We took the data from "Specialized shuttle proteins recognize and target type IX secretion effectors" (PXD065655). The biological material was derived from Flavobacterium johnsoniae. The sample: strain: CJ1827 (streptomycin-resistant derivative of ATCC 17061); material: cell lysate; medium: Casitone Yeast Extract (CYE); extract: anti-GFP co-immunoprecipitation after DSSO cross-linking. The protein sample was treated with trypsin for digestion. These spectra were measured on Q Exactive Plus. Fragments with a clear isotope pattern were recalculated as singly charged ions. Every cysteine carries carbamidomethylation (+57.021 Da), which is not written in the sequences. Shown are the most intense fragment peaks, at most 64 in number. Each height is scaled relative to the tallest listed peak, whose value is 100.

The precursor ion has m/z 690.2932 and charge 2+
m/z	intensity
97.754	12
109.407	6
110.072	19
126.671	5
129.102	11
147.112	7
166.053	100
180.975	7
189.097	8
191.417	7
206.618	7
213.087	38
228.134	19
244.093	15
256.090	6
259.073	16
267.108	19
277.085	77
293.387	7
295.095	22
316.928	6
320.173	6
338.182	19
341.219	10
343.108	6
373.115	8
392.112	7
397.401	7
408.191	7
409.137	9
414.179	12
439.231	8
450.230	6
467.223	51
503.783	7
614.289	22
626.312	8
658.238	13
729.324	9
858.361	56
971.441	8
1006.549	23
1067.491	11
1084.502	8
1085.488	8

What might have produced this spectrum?
SLHEFN[Deamidated]ELNEM[Oxidation]
ID confidence: 0.99

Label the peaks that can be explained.
mz,ion
166.05,y1
277.09,y2-H2O
858.36,b7
467.22,b4
295.10,y2
614.29,b5
267.11,internal-HE
110.07,immonium H
338.18,b3
228.13,internal-LN
244.09,internal-NE
414.18,internal-HEF
409.14,y3
729.32,b6
1085.49,b9
971.44,b8
439.23,a4
392.11,y3-NH3
320.17,b3-H2O

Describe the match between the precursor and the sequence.
Error in ppm: +0.5 (calculated m/z 690.2928).

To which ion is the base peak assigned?
That's y1 at m/z 166.053, in other words the last residue (M), charge 1+.